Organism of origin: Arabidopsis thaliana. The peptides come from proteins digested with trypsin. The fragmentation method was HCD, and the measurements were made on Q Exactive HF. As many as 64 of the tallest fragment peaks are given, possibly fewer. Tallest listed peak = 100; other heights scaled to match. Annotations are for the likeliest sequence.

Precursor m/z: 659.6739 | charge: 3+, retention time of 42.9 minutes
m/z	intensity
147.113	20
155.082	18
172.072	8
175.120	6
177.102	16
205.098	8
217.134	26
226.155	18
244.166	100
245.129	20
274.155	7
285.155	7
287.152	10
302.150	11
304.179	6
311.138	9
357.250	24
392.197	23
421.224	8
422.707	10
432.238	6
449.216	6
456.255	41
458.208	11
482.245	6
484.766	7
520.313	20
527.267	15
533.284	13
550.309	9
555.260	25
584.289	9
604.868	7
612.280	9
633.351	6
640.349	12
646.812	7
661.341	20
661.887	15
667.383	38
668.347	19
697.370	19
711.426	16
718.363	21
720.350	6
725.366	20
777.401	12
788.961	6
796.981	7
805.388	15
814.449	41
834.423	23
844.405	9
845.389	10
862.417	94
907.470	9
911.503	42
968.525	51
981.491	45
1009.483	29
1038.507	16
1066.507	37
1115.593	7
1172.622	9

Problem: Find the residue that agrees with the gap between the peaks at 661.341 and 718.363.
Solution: Here the gap is 57.022, a match for glycine (G) with its residue mass of 57.021.

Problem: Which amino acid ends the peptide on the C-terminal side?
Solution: K, lysine.

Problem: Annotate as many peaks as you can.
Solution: 147.113 y1, 244.166 y2, 357.250 y3, 520.313 y4, 667.383 y5, 814.449 y6, 911.503 y7, 456.255 y7^2+, 968.525 y8, 484.766 y8^2+, 1115.593 y9, 1172.622 y10, 304.179 b2, 432.238 b3, 533.284 b4, 661.341 b5, 718.363 b6, 805.388 b7, 862.417 b8, 1009.483 b9, 1066.507 b10, 226.155 y2-H2O, 287.152 b2-NH3, 844.405 b8-H2O, 845.389 b8-NH3, 422.707 b8-H2O^2+, 646.812 b12-H2O^2+, 720.350 b13-H2O^2+, 633.351 a5, 777.401 a7, 834.423 a8, 981.491 a9, 1038.507 a10, 155.082 GP internal, 177.102 GF-CO internal, 205.098 GF internal, 217.134 PF-CO internal, 245.129 PF internal, 302.150 FGP internal, 311.138 FY internal, 392.197 PFF internal, 449.216 FGPF internal, 458.208 FFY internal, 555.260 PFFY internal, 668.347 PFFYL internal

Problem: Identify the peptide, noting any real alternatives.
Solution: FRQTQGSGFGPFFYLPK [99%]

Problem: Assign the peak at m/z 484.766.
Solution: m/z 484.766 is labelled y8^2+, which refers to the last 8 residues (GPFFYLPK), charge 2+.